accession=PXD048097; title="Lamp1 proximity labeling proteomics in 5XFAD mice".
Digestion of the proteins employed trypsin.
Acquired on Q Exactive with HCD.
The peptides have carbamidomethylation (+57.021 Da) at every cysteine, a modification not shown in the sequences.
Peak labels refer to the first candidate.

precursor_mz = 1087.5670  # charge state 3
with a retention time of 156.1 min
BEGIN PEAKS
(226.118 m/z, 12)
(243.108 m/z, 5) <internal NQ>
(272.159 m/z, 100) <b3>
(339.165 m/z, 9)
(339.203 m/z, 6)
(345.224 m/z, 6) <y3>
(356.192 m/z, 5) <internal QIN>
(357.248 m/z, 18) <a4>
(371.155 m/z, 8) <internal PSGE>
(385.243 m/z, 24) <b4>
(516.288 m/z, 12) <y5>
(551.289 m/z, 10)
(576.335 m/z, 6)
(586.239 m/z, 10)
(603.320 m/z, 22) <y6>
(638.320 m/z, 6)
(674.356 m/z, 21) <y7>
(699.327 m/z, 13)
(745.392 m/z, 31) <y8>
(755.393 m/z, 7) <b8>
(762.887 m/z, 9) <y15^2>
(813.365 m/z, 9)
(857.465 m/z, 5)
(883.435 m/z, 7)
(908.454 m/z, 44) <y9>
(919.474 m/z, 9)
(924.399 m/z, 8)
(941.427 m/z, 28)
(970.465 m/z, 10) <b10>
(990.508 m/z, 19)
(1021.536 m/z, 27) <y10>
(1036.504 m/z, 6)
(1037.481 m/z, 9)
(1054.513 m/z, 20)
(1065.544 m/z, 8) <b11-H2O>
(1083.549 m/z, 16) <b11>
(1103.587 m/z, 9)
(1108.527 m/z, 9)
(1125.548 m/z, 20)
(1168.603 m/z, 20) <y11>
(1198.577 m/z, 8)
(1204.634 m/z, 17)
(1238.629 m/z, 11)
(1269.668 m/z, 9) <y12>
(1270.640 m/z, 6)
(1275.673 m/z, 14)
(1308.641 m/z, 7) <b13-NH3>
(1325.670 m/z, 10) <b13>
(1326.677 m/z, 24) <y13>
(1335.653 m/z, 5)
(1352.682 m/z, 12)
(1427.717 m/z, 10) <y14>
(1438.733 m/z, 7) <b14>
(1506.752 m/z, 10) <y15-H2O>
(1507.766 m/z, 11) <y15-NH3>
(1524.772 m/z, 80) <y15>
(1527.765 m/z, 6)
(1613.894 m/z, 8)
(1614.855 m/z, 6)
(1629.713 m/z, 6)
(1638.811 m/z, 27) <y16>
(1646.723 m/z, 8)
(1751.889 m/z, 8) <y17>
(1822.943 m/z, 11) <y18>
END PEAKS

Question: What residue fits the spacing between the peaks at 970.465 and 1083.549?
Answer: The separation is 113.084, consistent with leucine or isoleucine (L/I) at residue mass 113.084.

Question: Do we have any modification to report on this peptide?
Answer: No modifications to list.

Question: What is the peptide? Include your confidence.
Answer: TVAIPSGESQINQIALNPTGTFLYAASGNAVR, very strong, 99%
Apparently also in the isolation window: HLSNVSSTGSIDM[Oxidation]VDSPQLATLADEVSASLAK (3+), giving b5 = 551.289, y6 = 576.335, b6 = 638.320, y9 = 919.474, y10 = 990.508, y11 = 1103.587, y12 = 1204.634, y13 = 1275.673, b16 = 1646.723